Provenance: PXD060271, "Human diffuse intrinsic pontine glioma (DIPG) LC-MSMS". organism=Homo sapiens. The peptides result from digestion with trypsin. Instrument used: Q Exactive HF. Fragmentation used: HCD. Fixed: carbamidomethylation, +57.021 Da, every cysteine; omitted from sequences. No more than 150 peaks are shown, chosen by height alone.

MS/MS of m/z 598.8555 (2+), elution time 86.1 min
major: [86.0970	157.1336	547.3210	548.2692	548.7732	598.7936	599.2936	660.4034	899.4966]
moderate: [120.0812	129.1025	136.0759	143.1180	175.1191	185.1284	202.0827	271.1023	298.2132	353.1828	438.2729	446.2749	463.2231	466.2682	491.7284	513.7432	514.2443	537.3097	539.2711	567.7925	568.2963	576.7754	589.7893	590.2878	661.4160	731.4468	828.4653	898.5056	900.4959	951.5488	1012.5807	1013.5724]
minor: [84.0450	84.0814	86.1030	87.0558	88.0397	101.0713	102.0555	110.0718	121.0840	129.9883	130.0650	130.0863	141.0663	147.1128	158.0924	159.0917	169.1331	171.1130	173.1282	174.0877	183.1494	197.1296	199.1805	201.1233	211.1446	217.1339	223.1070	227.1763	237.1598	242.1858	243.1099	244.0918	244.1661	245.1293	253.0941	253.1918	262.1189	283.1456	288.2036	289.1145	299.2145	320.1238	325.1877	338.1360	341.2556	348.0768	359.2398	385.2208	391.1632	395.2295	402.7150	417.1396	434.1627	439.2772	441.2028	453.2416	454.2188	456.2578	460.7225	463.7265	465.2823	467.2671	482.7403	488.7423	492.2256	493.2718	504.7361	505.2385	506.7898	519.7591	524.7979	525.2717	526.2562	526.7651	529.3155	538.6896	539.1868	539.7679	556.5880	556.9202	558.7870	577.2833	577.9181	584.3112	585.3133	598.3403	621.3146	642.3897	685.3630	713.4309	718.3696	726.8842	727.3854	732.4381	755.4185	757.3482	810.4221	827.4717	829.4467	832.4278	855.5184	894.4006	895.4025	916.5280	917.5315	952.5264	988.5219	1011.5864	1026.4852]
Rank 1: ALLAN[-17.0265]ALTSALR (confidence 0.75)
Observed mass: 1195.696 Da
Assignments:
  86.0970 imm L/I
  157.1336 a2
  158.0924 y1-NH3
  175.1191 y1
  185.1284 b2
  288.2036 y2
  298.2132 b3
  299.2145 b3 M+1
  353.1828 internal LAN[-17.0265]A
  359.2398 y3
  395.2295 internal LLAN[-17.0265]
  438.2729 a5
  439.2772 a5 M+1
  446.2749 y4
  466.2682 b5
  467.2671 b5 M+1
  506.7898 y10^2
  529.3155 y5-H2O
  537.3097 b6
  547.3210 y5
  642.3897 y6-H2O
  660.4034 y6
  713.4309 y7-H2O
  731.4468 y7
  828.4653 y8
  899.4966 y9
  900.4959 y9 M+1
  1012.5807 y10